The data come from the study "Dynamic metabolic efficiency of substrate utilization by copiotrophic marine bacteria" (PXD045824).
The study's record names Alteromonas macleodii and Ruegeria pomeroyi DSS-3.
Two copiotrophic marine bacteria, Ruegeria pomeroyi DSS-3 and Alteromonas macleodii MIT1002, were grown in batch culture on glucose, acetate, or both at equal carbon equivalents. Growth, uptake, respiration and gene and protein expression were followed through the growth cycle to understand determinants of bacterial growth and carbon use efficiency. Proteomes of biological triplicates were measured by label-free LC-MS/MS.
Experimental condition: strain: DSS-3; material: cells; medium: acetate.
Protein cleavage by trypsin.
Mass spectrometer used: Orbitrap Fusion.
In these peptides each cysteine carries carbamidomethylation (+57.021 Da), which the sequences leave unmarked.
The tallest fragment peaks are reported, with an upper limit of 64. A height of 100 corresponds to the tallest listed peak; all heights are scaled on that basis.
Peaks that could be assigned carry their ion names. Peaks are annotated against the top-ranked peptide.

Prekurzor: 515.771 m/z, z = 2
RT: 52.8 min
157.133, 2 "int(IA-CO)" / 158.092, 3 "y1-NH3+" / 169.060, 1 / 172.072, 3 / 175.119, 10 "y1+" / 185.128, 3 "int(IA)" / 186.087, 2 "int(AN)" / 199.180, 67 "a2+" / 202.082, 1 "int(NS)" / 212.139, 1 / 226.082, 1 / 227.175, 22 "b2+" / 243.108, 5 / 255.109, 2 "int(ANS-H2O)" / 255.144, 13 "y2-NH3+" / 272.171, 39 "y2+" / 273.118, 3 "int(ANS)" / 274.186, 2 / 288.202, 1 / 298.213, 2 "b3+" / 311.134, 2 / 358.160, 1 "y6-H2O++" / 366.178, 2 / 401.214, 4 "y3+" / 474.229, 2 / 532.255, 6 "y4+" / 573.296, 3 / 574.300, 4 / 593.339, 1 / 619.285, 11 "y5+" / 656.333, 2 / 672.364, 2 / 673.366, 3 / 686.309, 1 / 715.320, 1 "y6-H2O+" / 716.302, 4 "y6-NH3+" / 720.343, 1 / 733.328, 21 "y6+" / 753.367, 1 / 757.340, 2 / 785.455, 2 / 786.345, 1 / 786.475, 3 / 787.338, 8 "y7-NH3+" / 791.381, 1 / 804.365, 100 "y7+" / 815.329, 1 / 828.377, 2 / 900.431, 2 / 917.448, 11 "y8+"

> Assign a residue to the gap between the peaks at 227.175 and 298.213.
Here the gap is 71.038, a match for alanine (A) with its residue mass of 71.037.

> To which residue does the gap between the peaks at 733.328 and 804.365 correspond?
The separation is 71.037, consistent with alanine (A) at residue mass 71.037.

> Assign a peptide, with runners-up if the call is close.
IIANSMEPR
Assignment confidence: firm
Another precursor seems to contribute: NGALVVSPDR, charge 2, m/z 514.28; its peaks: b2+ 172.072 | b3+ 243.108 | y4+ 474.229 | y5+ 573.296 | y6+ 672.364 | y7+ 785.455